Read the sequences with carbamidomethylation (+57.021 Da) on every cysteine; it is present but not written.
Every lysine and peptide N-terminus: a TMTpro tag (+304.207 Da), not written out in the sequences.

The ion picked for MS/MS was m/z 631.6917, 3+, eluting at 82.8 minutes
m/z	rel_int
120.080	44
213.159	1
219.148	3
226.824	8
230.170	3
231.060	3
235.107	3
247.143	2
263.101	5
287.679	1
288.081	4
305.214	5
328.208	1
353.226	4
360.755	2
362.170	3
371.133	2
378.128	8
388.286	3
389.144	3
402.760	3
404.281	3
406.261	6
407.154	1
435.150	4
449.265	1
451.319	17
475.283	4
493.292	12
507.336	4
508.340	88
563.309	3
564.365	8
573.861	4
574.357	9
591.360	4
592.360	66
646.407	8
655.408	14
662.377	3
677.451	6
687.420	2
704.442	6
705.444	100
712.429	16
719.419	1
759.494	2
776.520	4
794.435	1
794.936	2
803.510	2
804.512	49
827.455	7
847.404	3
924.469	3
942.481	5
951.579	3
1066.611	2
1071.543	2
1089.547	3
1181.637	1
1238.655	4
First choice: TSVLVFDDGFGK
Probability: 99%
Runners-up: none
Calculated monoisotopic mass: 1892.0541 Da | Mass error: -0.4 ppm | Matched intensity: 85% | Taxon: Bdellovibrio bacteriovorus | Precursor neutral mass: 1892.053 Da
Peak assignments:
y1	451.319
y2	508.340
y3	655.408
y3 2+	328.208
y4	712.429
y5	827.455
y6	942.481
y7	1089.547
b1	406.261
b2	493.292
b3	592.360
b4	705.444
b5	804.512
b6	951.579
b7	1066.611
b8	1181.637
b9	1238.655
y6-H2O	924.469
y7-H2O	1071.543
b2-H2O	475.283
a3	564.365
a4	677.451
a5	776.520
int. VL	213.159
int. VF-CO	219.148
int. DD	231.060
int. FD-CO	235.107
int. VF	247.143
int. FD	263.101
int. DDG	288.081
int. VFD	362.170
int. FDD	378.128
int. FDDG	435.150
imm F	120.080
intact tag	305.214

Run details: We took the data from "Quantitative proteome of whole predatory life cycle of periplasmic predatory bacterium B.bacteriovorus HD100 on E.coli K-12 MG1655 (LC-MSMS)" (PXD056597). Source species: Bdellovibrio bacteriovorus HD100. Experimental condition: strain: HD100 and K-12 MG1655; material: cell pellet; genotype: wild type; medium: Ca/HEPES buffer. The digest was prepared with trypsin. Data were collected on Orbitrap Fusion Lumos.